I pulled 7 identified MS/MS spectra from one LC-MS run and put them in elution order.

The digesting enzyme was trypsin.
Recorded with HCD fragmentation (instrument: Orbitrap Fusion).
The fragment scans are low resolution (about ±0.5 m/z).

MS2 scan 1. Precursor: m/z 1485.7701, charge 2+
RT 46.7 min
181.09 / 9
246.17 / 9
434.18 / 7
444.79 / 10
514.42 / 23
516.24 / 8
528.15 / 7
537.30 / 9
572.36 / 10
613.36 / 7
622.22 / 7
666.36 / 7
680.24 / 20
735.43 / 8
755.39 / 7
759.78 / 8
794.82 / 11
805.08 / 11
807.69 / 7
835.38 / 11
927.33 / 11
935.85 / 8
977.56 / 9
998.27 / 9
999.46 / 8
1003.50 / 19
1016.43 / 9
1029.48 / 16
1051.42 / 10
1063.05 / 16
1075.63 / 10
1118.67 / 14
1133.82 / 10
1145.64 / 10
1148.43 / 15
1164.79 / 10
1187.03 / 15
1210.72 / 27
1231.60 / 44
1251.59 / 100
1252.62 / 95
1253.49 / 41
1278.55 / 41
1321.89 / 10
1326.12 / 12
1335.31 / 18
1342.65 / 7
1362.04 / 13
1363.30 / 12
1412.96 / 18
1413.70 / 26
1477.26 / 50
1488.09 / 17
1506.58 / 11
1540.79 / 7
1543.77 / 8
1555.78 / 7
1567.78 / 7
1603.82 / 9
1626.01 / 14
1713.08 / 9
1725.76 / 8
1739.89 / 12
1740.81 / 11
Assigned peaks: y2+ (246.17), y6+ (572.36), y7+ (735.43), y11+ (1145.64), y16+ (1739.89), b9+ (1003.50), b11+ (1231.60), b20++ (1118.67), b23++ (1278.55), b25++ (1363.30), b26++ (1412.96), y16+ isotope (1740.81)
ID: VPLHTLRADIDYNTSEAHTTYGVIGVK
ID confidence: probable
Mods: none
Molecular formula: C132H208N36O42
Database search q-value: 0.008
Neutral mass: 2969.526 Da

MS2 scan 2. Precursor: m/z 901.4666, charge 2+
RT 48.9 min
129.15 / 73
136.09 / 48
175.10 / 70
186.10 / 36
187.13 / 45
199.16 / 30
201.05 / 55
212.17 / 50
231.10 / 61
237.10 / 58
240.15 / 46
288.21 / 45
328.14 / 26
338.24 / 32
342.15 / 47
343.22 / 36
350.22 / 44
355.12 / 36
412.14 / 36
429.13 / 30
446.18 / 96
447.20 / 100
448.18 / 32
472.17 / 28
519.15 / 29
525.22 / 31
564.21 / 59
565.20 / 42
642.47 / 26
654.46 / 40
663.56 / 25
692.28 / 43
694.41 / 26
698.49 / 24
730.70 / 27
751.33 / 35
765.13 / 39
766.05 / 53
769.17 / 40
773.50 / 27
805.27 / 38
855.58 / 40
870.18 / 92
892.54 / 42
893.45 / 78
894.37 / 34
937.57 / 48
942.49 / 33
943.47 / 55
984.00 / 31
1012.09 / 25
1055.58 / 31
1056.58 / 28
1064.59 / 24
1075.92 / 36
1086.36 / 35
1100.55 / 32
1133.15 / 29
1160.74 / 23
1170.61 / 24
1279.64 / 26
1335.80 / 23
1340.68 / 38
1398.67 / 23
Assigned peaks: y1+ (175.10), y2+ (338.24), y4+ (564.21), y5+ (692.28), y6+ (805.27), y7+ (942.49), y7++ (472.17), y8+ (1055.58), y9+ (1170.61), y10++ (642.47), y11+ (1398.67), y12++ (773.50), b2+ (186.10), b5+ (519.15), b12+ (1335.80), b3-NH3+ (240.15), p-H2O++ (892.54), immonium Y (136.09)
ID: ANAFDIDLHIKPEYR
ID confidence: confident
Mods: none
Molecular formula: C82H124N22O24
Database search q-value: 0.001
Neutral mass: 1800.919 Da

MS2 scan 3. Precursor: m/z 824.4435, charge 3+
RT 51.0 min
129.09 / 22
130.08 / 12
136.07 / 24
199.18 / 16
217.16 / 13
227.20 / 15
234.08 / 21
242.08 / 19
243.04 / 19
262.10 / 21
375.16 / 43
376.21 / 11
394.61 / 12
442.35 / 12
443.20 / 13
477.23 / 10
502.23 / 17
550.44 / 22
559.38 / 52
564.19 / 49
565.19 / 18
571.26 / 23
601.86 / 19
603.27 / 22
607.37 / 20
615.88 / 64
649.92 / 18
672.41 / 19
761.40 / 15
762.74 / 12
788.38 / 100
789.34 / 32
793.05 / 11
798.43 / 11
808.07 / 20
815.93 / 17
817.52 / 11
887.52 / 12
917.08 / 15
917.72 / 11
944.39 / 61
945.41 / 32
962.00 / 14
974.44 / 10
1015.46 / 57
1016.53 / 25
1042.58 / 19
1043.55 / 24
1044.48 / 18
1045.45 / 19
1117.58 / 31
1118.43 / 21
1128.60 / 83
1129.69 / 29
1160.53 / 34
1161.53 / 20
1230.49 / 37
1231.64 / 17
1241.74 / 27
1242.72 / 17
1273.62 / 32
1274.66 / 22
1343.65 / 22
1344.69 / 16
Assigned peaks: y7+ (788.38), y8+ (887.52), y9+ (944.39), y10+ (1015.46), y11+ (1128.60), y12+ (1241.74), b7+ (761.40), b9++ (502.23), b10+ (1117.58), b10++ (559.38), b11+ (1230.49), b11++ (615.88), b12+ (1343.65), b15++ (793.05), y1-H2O+ (129.09), b5-H2O+ or y16+++ (571.26), b12++ or b6-H2O+ (672.41), y7+ isotope (789.34), y9+ isotope (945.41), y10+ isotope (1016.53), b10+ isotope (1118.43), y11+ isotope (1129.69), b11+ isotope (1231.64), y12+ isotope (1242.72), b12+ isotope (1344.69)
ID: GDFRITANQNLIIAGVPESEKAK
ID confidence: probable
Mods: none
Molecular formula: C108H179N31O35
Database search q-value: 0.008
Neutral mass: 2470.309 Da

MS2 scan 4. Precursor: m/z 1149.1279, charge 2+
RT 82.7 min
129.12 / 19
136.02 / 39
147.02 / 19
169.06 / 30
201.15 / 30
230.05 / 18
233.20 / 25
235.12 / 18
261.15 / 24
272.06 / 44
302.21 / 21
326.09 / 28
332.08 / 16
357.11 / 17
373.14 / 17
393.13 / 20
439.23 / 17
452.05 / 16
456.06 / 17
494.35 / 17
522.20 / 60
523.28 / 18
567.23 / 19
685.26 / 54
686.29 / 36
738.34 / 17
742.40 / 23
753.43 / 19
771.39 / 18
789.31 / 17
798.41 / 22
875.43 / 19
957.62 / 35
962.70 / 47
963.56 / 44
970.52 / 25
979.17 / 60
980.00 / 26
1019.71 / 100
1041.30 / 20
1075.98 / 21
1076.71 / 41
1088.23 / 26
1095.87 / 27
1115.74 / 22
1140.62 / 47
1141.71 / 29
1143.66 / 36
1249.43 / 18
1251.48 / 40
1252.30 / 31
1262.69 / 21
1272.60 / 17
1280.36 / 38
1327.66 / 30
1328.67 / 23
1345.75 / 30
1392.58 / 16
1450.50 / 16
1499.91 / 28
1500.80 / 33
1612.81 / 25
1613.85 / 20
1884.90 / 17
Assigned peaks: y1+ (147.02), y3+ (373.14), y9+ (1115.74), y11+ (1327.66), y13+ (1499.91), y14+ (1612.81), b2+ (201.15), b3+ (272.06), b5+ (522.20), b6+ (685.26), b7+ (798.41), b18++ (1019.71), b19++ (1075.98), y1-H2O+ (129.12), a4+ (357.11), y8-NH3+ or b9+ (970.52), immonium Y (136.02), b5+ isotope (523.28), y11+ isotope (1328.67), y14+ isotope (1613.85)
ID: AEAIHYIGDLVQRTEVELLK
ID confidence: confident
Mods: none
Molecular formula: C103H169N27O32
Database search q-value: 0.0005
Neutral mass: 2296.241 Da

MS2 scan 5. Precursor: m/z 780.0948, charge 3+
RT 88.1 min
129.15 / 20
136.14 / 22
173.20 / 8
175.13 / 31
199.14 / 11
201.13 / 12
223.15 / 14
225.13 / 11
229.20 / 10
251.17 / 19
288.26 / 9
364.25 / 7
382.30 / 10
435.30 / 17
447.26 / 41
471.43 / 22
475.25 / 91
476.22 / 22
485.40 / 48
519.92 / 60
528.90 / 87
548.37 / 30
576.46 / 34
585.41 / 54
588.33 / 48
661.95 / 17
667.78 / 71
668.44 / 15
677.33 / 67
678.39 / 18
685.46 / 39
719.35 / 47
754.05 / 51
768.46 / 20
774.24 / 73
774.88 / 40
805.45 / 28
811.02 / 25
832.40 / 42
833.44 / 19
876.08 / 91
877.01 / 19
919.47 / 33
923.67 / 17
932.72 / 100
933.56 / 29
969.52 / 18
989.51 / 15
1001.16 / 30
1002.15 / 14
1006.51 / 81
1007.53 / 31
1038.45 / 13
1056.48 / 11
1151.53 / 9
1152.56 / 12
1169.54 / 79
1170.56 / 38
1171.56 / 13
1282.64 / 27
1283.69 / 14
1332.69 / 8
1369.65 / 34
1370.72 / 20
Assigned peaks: y1+ (175.13), y2+ (288.26), y3+ (435.30), y4+ (548.37), y5+ (677.33), y6+ (805.45), y7+ (919.47), y8+ (1006.51), y9+ (1169.54), y10+ (1282.64), y11+ (1369.65), y11++ (685.46), y12++ (754.05), y14++ (876.08), y15++ (932.72), y16++ (1001.16), y16+++ (667.78), b2+ (225.13), b4+ (475.25), b5+ (588.33), b6+ (719.35), b7+ (832.40), b8+ (969.52), b8++ (485.40), b9+ (1056.48), b9++ (528.90), b11+ (1332.69), y8-NH3+ (989.51), y15-H2O++ (923.67), b9-H2O+ (1038.45), b9-H2O++ (519.92), b10-H2O++ or y9-H2O++ (576.46), y9++ or b10++ (585.41), y9-H2O+ or b10-H2O+ (1151.53), y9-NH3+ or b10-NH3+ (1152.56), p-H2O+++ (774.24), immonium Y (136.14), b4+ isotope (476.22), y5+ isotope (678.39), b7+ isotope (833.44), y8+ isotope (1007.53), y9+ isotope (1170.56), y10+ isotope (1283.69), y11+ isotope (1370.72)
ID: [Gln->pyro-Glu]-QLLHLMIHSLYSNKEIFLR
ID confidence: confident
Mods: cyclisation to pyroglutamate on the N-terminus
Molecular formula: C109H172N28O27S
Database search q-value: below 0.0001
Neutral mass: 2337.263 Da

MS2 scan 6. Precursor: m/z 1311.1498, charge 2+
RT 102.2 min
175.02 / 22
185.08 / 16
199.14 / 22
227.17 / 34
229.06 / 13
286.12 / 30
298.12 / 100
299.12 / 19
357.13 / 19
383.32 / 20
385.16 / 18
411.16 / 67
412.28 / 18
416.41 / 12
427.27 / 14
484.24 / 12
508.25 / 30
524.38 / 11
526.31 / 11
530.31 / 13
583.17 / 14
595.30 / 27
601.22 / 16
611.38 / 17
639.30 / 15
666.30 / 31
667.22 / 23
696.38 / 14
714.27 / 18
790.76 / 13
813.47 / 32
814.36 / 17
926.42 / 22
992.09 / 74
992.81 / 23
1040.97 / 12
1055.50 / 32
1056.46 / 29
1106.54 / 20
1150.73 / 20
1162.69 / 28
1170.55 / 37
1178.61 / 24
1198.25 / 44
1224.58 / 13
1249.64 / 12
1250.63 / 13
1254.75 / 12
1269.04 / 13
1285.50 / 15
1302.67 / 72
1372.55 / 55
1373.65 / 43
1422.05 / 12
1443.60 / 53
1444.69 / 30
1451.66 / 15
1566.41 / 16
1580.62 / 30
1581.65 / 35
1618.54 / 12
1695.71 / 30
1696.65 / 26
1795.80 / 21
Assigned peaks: y1+ (175.02), y4+ (508.25), y5+ (595.30), y6+ (666.30), y7+ (813.47), y9+ (1055.50), y10+ (1170.55), y11+ (1285.50), y12+ (1372.55), y13+ (1443.60), y14+ (1580.62), y14++ (790.76), y18++ (992.09), y21++ (1162.69), y22++ (1198.25), y23++ (1254.75), b2+ (227.17), b3+ (298.12), b4+ (411.16), b5+ (524.38), b6+ (639.30), b7+ (696.38), b11+ (1178.61), b12+ (1249.64), b14+ (1451.66), a2+ (199.14), a4+ (383.32), a6+ (611.38), y8+ or b9+ (926.42), y15+ or b16+ (1695.71), b4+ isotope (412.28), y7+ isotope (814.36), y12+ isotope (1373.65), y13+ isotope (1444.69), y14+ isotope (1581.65)
ID: ILALIDGMVDHASDDELFASGYLR
ID confidence: confident
Mods: none
Molecular formula: C116H181N29O38S
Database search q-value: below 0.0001
Neutral mass: 2620.285 Da

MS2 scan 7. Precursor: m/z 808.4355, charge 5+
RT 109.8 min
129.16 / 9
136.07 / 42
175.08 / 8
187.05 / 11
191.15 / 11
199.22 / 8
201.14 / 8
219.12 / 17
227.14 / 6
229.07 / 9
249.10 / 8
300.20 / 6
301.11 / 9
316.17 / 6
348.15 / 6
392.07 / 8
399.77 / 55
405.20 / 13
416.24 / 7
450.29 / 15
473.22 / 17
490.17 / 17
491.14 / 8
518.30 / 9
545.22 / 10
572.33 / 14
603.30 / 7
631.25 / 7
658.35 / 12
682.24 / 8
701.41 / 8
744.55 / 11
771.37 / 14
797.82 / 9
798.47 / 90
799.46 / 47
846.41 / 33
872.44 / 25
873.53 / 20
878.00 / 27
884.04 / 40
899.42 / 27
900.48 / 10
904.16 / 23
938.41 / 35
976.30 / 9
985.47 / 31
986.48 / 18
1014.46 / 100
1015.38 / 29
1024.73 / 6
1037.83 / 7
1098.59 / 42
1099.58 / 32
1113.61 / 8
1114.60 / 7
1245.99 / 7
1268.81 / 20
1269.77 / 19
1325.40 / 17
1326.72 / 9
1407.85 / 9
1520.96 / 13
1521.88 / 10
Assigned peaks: y1+ (175.08), y3+ (416.24), y4+ (473.22), y5+ (572.33), y6+ (701.41), y7+ (798.47), y7++ (399.77), y8+ (899.42), y8++ (450.29), y10+ (1113.61), y27+++ (1024.73), b6+ (682.24), b17++ (904.16), b23++ (1268.81), b24++ (1325.40), b24+++ (884.04), b25+++ (938.41), b27++ (1520.96), b27+++ (1014.46), b16++ or b23+++ (846.41), immonium Y (136.07), y7+ isotope (799.46), y8+ isotope (900.48), y10+ isotope (1114.60)
ID: GIDQHMLATLRDAVLGDFRPDLTLYLDVTPEVGLKR
ID confidence: confident
Mods: none
Molecular formula: C180H293N49O54S
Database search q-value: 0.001
Neutral mass: 4037.141 Da